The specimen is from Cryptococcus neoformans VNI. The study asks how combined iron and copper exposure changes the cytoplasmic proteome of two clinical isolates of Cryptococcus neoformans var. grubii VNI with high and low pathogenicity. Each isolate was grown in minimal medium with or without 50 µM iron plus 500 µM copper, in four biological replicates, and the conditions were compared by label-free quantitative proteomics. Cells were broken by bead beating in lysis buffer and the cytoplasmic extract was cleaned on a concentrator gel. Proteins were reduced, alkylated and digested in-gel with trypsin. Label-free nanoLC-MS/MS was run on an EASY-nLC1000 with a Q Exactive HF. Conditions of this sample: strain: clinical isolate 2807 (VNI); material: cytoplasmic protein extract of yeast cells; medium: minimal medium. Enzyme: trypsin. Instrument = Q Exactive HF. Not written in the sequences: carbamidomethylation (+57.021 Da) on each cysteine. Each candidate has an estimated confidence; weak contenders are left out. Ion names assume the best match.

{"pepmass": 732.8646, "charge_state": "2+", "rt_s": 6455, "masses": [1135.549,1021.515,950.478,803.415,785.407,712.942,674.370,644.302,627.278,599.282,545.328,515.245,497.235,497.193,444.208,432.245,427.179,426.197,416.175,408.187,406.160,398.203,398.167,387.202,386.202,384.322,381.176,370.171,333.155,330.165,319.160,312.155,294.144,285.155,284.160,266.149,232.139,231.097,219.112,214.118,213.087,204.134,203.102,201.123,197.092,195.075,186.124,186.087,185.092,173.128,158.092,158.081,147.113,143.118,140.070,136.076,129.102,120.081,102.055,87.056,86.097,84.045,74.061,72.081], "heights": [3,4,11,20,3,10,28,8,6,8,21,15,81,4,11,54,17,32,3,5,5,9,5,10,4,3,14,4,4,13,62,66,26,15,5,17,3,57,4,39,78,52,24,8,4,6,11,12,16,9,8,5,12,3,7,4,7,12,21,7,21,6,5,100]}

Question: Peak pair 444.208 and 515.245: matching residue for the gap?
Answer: The spacing of 71.037 matches alanine (A), whose residue mass is 71.037.

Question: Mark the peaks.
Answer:
147.113  y1
204.134  y2
319.160  y3
432.245  y4
545.328  y5
674.370  y6
803.415  y7
950.478  y8
1021.515  y9
231.097  b2
330.165  b3
444.208  b4
515.245  b5
129.102  y1-H2O
186.124  y2-H2O
785.407  y7-H2O
213.087  b2-H2O
312.155  b3-H2O
426.197  b4-H2O
427.179  b4-NH3
497.235  b5-H2O
644.302  b6-H2O
102.055  a1
203.102  a2
158.092  internal NA-CO
173.128  internal TV-CO
186.087  internal NA
201.123  internal TV
214.118  internal VN
219.112  internal AF
285.155  internal VNA
333.155  internal NAF
386.202  internal TVNA
406.160  internal FEE
72.081  immonium V
74.061  immonium T
84.045  immonium E-H2O
86.097  immonium L/I
87.056  immonium N
120.081  immonium F

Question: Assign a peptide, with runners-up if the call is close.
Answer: ETVNAFEEILDGK 0.99

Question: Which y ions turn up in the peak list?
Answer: y1, y2, y3, y4, y5, y6, y7, y8 and y9.

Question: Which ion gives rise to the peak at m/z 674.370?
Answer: m/z 674.370 is y6: the last 6 residues (EILDGK), charge 1+.